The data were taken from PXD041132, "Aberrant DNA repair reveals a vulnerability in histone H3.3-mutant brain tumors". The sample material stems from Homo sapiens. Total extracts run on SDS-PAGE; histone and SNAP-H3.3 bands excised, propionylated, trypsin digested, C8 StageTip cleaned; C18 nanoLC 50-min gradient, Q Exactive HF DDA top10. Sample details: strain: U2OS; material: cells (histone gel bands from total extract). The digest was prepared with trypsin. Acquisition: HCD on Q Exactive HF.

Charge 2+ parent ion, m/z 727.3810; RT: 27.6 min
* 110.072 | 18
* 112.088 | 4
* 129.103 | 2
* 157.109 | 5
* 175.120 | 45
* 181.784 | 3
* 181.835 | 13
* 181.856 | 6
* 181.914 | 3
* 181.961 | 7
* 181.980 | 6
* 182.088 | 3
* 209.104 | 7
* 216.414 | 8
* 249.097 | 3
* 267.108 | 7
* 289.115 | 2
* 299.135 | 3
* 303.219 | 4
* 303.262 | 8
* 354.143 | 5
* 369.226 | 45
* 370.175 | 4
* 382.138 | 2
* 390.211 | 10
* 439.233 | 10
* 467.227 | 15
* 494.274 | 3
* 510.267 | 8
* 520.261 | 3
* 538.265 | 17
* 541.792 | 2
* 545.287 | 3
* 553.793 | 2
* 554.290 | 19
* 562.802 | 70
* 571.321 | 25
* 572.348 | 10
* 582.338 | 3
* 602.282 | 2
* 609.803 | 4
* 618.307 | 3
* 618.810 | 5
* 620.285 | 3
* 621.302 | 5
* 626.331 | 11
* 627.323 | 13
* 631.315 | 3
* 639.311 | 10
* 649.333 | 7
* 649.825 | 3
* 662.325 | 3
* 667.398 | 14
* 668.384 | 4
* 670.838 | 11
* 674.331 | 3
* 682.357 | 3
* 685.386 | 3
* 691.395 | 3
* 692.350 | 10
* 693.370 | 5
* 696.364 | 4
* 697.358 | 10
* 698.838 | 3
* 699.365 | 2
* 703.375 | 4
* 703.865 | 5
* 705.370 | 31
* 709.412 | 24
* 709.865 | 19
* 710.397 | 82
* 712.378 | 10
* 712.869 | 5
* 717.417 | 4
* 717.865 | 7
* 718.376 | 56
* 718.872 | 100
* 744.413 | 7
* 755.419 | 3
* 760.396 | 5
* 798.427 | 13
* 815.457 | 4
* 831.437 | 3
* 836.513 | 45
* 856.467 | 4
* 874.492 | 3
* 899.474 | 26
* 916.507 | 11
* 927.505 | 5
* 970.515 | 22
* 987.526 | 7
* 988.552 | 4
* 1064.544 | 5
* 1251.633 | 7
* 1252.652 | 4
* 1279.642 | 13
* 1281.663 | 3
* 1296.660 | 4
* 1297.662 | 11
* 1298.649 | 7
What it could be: {"LSEHATAPTRGSAR": 0.99}
PTMs: none | Chemical formula: C59H100N22O21 | Monoisotopic mass: 1452.7433 Da | Precursor error: +2.8 ppm | Share of listed intensity explained: 49% | Source protein: Deoxyuridine 5'-triphosphate nucleotidohydrolase, mitochondrial (DUT, P33316) | Species: Homo sapiens
Marked peaks:
y1 175.120
y4 390.211
y7 744.413
y8 815.457
y9 916.507
y10^2 494.274
y11^2 562.802
y12^2 627.323
y13^2 670.838
b4 467.227
b5 538.265
b6 639.311
b10 1064.544
b13 1279.642
y1-18 157.109
y8-17 798.427
y9-17 899.474
y10-17 970.515
y11-18^2 553.793
y11-17^2 554.290
y12-17^2 618.810
y13-17^2 662.325
b6-18 621.302
b13-18^2 631.315
a4 439.233
a5 510.267
precursor-18^2 718.376
precursor-17^2 718.872
internal-HA 209.104
internal-EH-18 249.097
internal-EH 267.108
internal-SEH 354.143
H immonium 110.072
R-17 immonium 112.088